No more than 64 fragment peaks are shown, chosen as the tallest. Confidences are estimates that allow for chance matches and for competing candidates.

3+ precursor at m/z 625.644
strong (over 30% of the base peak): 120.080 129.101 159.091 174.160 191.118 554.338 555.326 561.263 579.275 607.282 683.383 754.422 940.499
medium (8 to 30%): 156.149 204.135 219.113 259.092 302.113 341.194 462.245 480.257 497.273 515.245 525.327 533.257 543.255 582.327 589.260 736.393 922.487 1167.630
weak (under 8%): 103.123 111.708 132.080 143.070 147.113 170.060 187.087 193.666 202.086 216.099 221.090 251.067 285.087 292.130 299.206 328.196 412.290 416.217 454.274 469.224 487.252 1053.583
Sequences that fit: {"AFWDSTGGLWATGALHGK": "99%"}
Fragment annotation: 147.11 = y1; 204.14 = y2; 341.19 = y3; 454.27 = y4; 582.33 = y6; 683.38 = y7; 754.42 = y8; 940.50 = y9; 1053.58 = y10; 1167.63 = y12; 219.11 = b2; 129.10 = y1-H2O; 922.49 = y9-H2O; 462.25 = y9-NH3++; 191.12 = a2; 216.10 = int. TGG; 302.11 = int. WD; 120.08 = immonium F; 159.09 = immonium W

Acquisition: The proteins were cleaved with trypsin.